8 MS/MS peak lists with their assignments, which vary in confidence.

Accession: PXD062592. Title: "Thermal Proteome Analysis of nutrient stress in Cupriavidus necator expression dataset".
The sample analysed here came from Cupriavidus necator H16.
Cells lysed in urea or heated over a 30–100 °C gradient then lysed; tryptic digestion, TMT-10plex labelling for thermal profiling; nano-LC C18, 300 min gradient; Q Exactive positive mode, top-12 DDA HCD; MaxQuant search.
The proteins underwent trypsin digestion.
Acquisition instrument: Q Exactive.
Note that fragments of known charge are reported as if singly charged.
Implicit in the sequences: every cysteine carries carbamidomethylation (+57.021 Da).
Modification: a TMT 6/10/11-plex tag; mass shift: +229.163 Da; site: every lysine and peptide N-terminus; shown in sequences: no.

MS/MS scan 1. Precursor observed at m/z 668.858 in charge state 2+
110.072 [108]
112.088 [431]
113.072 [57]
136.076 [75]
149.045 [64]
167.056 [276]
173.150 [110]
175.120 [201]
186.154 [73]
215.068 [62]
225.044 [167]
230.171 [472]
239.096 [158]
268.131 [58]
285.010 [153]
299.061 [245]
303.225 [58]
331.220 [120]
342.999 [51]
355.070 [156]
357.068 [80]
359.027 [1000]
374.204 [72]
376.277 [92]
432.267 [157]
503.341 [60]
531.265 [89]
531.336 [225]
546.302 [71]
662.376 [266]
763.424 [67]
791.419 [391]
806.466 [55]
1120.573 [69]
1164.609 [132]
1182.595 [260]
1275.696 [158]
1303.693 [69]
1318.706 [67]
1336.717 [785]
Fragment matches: none
Peptide call: not identified
Precursor neutral mass: 1335.701 Da

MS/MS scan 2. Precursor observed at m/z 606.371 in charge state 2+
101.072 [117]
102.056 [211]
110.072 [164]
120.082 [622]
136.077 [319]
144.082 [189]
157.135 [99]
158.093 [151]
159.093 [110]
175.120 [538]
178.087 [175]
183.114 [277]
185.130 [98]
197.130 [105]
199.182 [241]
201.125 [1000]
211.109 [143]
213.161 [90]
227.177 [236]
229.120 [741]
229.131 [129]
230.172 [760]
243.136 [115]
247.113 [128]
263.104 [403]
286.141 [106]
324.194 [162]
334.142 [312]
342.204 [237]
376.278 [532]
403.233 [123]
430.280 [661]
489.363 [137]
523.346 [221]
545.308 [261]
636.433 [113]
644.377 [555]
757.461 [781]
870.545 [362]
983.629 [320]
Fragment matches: none
Peptide call: no reliable match
Precursor neutral mass: 1210.727 Da

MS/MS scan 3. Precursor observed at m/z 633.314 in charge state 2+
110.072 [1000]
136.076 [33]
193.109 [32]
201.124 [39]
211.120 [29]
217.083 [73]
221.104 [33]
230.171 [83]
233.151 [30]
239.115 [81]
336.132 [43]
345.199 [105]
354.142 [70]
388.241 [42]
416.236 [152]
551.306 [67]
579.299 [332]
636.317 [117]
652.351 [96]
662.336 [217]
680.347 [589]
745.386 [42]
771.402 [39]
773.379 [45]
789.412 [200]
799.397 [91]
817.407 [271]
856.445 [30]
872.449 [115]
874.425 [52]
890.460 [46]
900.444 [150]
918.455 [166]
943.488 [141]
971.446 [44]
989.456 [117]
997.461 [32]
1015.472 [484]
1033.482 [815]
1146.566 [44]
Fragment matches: none
Peptide call: unknown
Precursor neutral mass: 1264.613 Da

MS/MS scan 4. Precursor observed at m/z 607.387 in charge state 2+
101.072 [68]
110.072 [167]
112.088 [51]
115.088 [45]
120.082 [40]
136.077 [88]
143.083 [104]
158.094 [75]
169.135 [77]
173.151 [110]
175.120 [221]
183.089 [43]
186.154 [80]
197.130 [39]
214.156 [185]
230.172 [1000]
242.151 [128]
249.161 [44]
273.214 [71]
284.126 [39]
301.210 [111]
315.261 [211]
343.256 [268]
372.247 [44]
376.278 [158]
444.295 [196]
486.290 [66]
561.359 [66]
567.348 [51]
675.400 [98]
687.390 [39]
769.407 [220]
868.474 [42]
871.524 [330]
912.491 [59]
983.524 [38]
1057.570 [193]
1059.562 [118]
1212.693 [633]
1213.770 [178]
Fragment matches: {"Imm-Q": 101.072, "intact tag": 230.172, "a1": 315.261, "b1": 343.256, "y1": 376.278, "y3": 561.359, "y4": 675.400, "y6": 871.524, "parent": 1213.770}
Peptide call: LPVNGQK
Confidence: 0.45
Precursor neutral mass: 1212.759 Da

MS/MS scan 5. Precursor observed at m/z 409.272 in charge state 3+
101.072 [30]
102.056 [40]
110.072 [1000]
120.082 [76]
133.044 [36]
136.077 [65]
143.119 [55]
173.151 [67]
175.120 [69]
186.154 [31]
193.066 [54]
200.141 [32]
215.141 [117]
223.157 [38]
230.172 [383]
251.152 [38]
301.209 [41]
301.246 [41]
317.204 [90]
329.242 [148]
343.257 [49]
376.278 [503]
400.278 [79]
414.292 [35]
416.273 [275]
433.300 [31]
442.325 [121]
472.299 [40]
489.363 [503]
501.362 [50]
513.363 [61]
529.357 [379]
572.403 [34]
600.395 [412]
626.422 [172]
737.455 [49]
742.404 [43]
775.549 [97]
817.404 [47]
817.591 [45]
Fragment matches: {"Imm-H": 110.072, "int. HL-CO": 223.157, "intact tag": 230.172, "int. HL": 251.152, "b1": 317.204, "y1": 376.278, "b2": 416.273, "y2": 489.363, "a3": 501.362, "b3": 529.357, "a4": 572.403, "b4": 600.395, "y3": 626.422, "b5": 737.455}
Peptide call: SVLAHLK
Confidence: 0.45
Could also be: SVLAHIK [0.45]
The I/L forms fit the peaks equally well.
Precursor neutral mass: 1224.794 Da

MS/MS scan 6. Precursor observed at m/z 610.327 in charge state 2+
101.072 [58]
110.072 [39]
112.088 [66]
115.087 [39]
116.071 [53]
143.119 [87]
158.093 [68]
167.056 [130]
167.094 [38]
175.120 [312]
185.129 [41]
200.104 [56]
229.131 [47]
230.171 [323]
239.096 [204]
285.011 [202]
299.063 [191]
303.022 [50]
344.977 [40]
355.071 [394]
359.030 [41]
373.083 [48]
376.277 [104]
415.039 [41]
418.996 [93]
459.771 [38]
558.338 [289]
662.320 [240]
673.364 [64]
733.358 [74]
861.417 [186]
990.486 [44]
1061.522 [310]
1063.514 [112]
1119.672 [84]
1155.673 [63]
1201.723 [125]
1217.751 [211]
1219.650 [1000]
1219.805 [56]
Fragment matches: {"Imm-Q": 101.072, "Imm-R-NH3": 112.088, "y1-NH3": 158.093, "y1": 175.120, "y2-NH3": 229.131, "intact tag": 230.171, "y5": 558.338, "b4": 662.320, "y6": 673.364, "b5": 733.358, "b6": 861.417, "parent": 1219.650}
Peptide call: STEDAQIAR
Confidence: 0.90
Elemental formula: C47[13C]4H87N14[15N]O19 | Monoisotopic mass: 1218.6407 Da | Precursor neutral mass: 1218.639 Da

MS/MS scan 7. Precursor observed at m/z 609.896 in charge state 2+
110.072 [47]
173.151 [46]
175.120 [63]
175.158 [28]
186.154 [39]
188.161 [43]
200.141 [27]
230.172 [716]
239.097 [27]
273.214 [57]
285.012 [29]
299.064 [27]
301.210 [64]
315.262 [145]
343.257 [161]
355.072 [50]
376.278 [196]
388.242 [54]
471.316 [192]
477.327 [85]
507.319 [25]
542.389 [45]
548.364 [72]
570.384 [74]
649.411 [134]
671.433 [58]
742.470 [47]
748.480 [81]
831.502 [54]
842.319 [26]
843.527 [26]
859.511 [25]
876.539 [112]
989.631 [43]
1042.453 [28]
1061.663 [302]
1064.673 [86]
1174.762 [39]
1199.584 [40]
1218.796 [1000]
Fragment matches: {"intact tag": 230.172, "a1": 315.262, "b1": 343.257, "y1": 376.278, "b2": 471.316, "y2": 477.327, "a3": 542.389, "y3": 548.364, "b3": 570.384, "y4": 649.411, "b4": 671.433, "b5": 742.470, "y5": 748.480, "y6-NH3": 859.511, "y6": 876.539, "parent": 1218.796}
Peptide call: IQVTATK
Confidence: 0.98
Elemental formula: C49[13C]8H101N11[15N]2O15 | Monoisotopic mass: 1217.7749 Da | Precursor neutral mass: 1217.777 Da

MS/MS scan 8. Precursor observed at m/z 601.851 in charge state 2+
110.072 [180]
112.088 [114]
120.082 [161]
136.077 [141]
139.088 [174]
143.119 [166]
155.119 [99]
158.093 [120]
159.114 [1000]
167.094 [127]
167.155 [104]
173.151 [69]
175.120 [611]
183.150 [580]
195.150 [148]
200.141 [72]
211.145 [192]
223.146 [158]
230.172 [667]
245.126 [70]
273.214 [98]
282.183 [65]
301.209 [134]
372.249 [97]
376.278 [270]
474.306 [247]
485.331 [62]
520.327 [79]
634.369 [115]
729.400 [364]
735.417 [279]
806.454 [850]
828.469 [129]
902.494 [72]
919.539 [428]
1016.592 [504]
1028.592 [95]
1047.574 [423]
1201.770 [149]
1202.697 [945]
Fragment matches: {"Imm-R-NH3": 112.088, "y1-NH3": 158.093, "y1": 175.120, "intact tag": 230.172, "y2-NH3": 245.126, "a1": 273.214, "b1": 301.209, "b2": 372.249, "y4": 474.306, "b3": 485.331, "b5": 729.400, "b6": 828.469, "y8": 902.494, "b8": 1028.592, "parent": 1202.697}
Peptide call: AALEDVLSR
Confidence: 0.85
Elemental formula: C49[13C]4H92N13[15N]O17 | Monoisotopic mass: 1201.6869 Da | Precursor neutral mass: 1201.687 Da